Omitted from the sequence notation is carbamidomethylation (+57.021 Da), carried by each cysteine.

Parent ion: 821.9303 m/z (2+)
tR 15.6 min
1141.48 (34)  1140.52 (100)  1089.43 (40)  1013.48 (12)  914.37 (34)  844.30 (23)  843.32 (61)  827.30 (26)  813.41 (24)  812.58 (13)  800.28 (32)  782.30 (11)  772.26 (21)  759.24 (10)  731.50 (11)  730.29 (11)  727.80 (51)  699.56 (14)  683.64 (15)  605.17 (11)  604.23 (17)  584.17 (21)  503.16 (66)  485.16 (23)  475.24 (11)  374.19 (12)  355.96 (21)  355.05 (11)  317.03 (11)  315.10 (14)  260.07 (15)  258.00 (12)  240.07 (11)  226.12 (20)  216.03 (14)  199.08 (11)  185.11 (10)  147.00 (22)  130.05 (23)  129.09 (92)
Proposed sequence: TSKGEPTVPEEEVIK - 99%
Mods: none
Molecular formula: C71H119N17O27
Explained intensity: 59%
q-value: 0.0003
Taxon: Drosophila melanogaster
Measured neutral mass: 1641.846 Da
Ion assignments: 129.09: y1-H2O; 147.00: y1; 260.07: y2; 317.03: b3; 355.96: b4-H2O; 374.19: b4; 475.24: a5; 485.16: b5-H2O; 503.16: b5; 727.80: y13++; 782.30: b8-H2O; 800.28: b8; 843.32: y7; 844.30: y7 13C; 1140.52: y10; 1141.48: y10 13C

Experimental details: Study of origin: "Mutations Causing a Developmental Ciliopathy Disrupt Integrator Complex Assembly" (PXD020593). Species in the dataset: Drosophila melanogaster and Homo sapiens. The digesting enzyme was trypsin. These spectra were measured on Orbitrap Fusion. Fragments were measured at unit resolution, so match them within 0.5 m/z.